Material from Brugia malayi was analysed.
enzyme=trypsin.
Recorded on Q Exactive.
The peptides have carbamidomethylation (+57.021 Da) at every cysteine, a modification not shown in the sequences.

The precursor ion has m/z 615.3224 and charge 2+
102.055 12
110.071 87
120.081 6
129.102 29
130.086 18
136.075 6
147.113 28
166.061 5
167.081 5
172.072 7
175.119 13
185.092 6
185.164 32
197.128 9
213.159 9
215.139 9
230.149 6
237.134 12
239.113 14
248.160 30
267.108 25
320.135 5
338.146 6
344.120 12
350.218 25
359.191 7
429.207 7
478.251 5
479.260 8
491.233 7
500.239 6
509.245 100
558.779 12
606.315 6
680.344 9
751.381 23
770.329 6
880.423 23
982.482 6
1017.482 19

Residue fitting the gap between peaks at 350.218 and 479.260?
Peak-to-peak difference 129.042; matches glutamate (E), residue mass 129.043.

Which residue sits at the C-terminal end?
K, that is, lysine.

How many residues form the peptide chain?
The peptide has 11 residues.

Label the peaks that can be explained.
- imm E, 102.055
- imm H, 110.071
- y1-H2O, 129.102
- y1-NH3, 130.086
- y1, 147.113
- a2, 185.164
- b2, 213.159
- y2-H2O, 230.149
- int. VH, 237.134
- int. HE-CO, 239.113
- y2, 248.160
- int. HE, 267.108
- int. HEA-H2O, 320.135
- int. HEA, 338.146
- b3, 350.218
- y3-H2O, 359.191
- y4, 478.251
- b4, 479.260
- y9-H2O++, 500.239
- y9++, 509.245
- y10++, 558.779
- precursor-H2O++, 606.315
- y6, 680.344
- y7, 751.381
- y8, 880.423
- b9, 982.482
- y9, 1017.482

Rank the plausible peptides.
IVHEATTTETK [almost certain]

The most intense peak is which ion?
Ion y9++ is the peak at m/z 509.245: the last 9 residues (HEATTTETK), charge 2+.

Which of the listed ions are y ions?
y1, y2, y4, y6, y7, y8, y9 and y10.

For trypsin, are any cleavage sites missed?
None were missed.

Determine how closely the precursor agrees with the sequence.
Error in ppm: +0.3 (calculated m/z 615.3222).